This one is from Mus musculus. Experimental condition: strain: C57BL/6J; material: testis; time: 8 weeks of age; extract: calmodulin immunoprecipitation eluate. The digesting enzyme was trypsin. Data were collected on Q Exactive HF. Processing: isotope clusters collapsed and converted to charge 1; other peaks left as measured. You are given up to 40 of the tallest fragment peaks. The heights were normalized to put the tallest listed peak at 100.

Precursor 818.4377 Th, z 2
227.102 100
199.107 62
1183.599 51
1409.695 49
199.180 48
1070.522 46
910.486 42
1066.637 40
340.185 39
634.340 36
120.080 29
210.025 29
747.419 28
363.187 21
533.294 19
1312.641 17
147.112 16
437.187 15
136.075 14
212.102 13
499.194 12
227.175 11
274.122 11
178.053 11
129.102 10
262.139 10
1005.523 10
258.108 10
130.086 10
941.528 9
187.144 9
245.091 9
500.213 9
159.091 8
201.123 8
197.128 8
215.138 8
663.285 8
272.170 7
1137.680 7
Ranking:
1) LIPELC[Carbamidomethyl]YLTGLTDK: 99%
Chemical formula: C74H122N16O23S
Calculated mass: 1634.8589 Da
Precursor mass error: +1.2 ppm
Intensity explained: 77%
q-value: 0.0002
Source protein: Piwi-like protein 1 (Piwil1, Q9JMB7)
Protein positions: 383-396
Protein's organism: Mus musculus
Precursor neutral mass: 1634.861 Da
Termini: one end was not made by the enzyme
What each peak is:
227.102 100 "int PE"
199.107 62 "int PE-CO"
1183.599 51 "y10"
1409.695 49 "y12"
199.180 48 "a2"
1070.522 46 "y9"
910.486 42 "y8"
1066.637 40 "none"
340.185 39 "int IPE"
634.340 36 "y6"
120.080 29 "none"
210.025 29 "none"
747.419 28 "y7"
363.187 21 "y3"
533.294 19 "y5"
1312.641 17 "y11"
147.112 16 "y1"
437.187 15 "int LC[Carbamidomethyl]Y"
136.075 14 "immonium Y"
212.102 13 "none"
499.194 12 "none"
227.175 11 "b2"
274.122 11 "int LC[Carbamidomethyl]"
178.053 11 "none"
129.102 10 "y1-H2O"
262.139 10 "y2"
1005.523 10 "none"
258.108 10 "none"
130.086 10 "y1-NH3"
941.528 9 "none"
187.144 9 "int LT-CO"
245.091 9 "none"
500.213 9 "int PELC[Carbamidomethyl]"
159.091 8 "none"
201.123 8 "none"
197.128 8 "int LT-H2O"
215.138 8 "int LT"
663.285 8 "none"
272.170 7 "none"
1137.680 7 "none"